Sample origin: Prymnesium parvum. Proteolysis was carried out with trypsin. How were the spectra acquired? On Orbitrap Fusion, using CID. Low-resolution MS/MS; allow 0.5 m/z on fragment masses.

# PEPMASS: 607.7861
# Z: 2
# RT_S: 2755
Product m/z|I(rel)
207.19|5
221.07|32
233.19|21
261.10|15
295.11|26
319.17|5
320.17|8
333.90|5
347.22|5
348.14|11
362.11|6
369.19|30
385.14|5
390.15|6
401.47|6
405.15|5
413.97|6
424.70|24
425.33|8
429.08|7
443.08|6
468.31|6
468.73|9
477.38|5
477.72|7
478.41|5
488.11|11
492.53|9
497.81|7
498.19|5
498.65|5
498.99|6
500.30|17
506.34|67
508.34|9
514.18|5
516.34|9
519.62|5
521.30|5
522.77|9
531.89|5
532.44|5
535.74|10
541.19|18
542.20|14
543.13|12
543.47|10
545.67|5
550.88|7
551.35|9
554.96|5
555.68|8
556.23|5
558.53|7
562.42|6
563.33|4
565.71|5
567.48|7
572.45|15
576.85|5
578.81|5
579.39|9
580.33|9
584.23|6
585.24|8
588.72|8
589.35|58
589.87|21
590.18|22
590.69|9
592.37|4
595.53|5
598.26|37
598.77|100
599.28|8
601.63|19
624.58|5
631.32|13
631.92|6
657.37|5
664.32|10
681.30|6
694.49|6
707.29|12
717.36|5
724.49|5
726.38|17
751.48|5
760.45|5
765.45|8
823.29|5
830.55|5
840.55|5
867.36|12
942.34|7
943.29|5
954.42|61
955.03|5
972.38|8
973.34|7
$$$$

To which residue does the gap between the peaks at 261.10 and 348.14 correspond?
Taking the difference yields 87.04, in agreement with serine (S), residue mass 87.03.

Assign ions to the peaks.
319.17: y3 +TAK
521.30: y5 +SD
707.29: y7 +VS
867.36: y8 +C[Carbamidomethyl]
954.42: y9 +S
551.35: y10++ +F
261.10: b2 +LF
348.14: b3 +S
233.19: a2
320.17: a3
598.77: precursor-H2O++

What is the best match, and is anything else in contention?
LFSC[Carbamidomethyl]VSSDTAK [confident]

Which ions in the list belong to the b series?
b2 and b3.

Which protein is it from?
Uncharacterized protein (AB1Y20_012328, A0AB34IQX3), residues 204 to 214.

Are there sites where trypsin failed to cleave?
No missed cleavages.

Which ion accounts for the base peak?
The peak at m/z 598.77 belongs to precursor-H2O++, i.e. the whole peptide after loss of water.